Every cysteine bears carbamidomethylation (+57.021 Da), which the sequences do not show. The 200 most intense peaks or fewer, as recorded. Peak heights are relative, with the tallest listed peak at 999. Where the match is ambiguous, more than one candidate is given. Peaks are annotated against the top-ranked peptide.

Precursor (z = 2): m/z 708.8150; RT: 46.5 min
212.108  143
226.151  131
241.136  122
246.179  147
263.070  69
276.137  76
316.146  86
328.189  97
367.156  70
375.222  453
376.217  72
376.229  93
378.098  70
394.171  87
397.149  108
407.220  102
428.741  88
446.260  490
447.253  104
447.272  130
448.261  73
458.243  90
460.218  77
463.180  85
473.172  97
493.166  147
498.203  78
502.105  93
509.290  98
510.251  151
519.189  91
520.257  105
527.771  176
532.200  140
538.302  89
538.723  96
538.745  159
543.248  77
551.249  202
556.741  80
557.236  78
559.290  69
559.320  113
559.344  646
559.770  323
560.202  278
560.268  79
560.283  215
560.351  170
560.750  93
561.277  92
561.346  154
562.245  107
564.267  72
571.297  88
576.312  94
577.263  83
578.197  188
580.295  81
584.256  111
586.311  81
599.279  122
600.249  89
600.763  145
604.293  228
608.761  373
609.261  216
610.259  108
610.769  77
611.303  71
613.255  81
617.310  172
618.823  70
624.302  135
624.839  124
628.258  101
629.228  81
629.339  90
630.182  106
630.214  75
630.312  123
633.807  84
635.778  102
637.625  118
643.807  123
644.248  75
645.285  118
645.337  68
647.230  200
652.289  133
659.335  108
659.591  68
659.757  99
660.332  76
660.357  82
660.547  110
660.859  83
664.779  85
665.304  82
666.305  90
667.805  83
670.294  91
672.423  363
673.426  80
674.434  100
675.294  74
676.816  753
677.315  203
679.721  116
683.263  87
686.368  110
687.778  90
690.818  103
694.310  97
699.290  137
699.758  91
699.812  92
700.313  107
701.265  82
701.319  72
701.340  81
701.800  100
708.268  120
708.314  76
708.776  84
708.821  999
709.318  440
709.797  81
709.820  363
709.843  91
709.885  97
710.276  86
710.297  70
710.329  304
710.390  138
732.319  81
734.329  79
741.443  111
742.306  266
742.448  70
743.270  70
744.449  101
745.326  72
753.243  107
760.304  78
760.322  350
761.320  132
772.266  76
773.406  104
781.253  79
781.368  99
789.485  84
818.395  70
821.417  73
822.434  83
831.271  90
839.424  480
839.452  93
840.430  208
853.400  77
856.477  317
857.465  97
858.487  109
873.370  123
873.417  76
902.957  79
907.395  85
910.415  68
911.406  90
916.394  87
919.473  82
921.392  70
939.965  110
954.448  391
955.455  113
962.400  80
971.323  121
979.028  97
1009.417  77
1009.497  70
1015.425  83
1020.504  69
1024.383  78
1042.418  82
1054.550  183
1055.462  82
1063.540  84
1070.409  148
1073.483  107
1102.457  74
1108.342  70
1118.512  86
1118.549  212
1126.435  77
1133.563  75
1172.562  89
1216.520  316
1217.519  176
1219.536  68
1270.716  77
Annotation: y2 +VK at 246.18 | y3 +E at 375.22 | y4 +A at 446.26 | y5 +I at 559.34 | y6 +I at 672.42 | y7 +S[Phospho] at 839.42 | y8 +D at 954.45 | y9++ +M[Oxidation] at 551.25 | y10 +D at 1216.52 | y10++ at 608.76 | y11++ +L at 665.30 | b3 +SLD at 316.15 | b4 +M[Oxidation] at 463.18 | b9 at 1042.42 | y7-H3PO4 at 741.44 | y7-H2O at 821.42 | y8-H3PO4 at 856.48 | y8-H3PO4++ at 428.74 | y10-H3PO4 at 1118.55 | y10-H3PO4++ at 559.77 | y10-NH3++ at 600.25 | b5-H2O at 560.20 | b6-H3PO4 at 647.23 | b7-H3PO4 at 760.32 | b9-H2O at 1024.38 | b10-H3PO4 at 1073.48 | b11-H3PO4 at 1172.56 | prec-CH4SO++ at 676.82 | prec-H2O++ at 699.81 | prec-NH3++ at 700.31 | prec++ at 708.82 | internal-DM[Oxidation]D at 378.10 | internal-S[Phospho]II at 394.17 | y10-H3PO4++ 13C at 560.27 | y10++ 13C at 609.26 | y6 13C at 673.43 | prec-CH4SO++ 13C at 677.32 | prec++ 13C at 709.32 | prec++ 13C2 at 709.82 | y7-H3PO4 13C at 742.45 | b7-H3PO4 13C at 761.32 | y7 13C at 840.43 | y8 13C at 955.46 | y10 13C at 1217.52
Candidates:
- SLDM[Oxidation]DS[Phospho]IIAEVK [very strong]
Modified residues: oxidation on M4 and phosphorylation on S6
Calculated monoisotopic mass: 1415.6255 Da
Precursor error: -7.1 ppm
Share of listed intensity explained: 40%
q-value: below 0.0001
Protein: Keratin, type II cytoskeletal 8 (KRT8, P05787)
Residues: 253-264
Taxon: Homo sapiens
Precursor neutral mass: 1415.615 Da
Stretches of unproven order: V11-K12

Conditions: Derived from Homo sapiens. Proteolytic enzyme: trypsin. The data come from autoflex.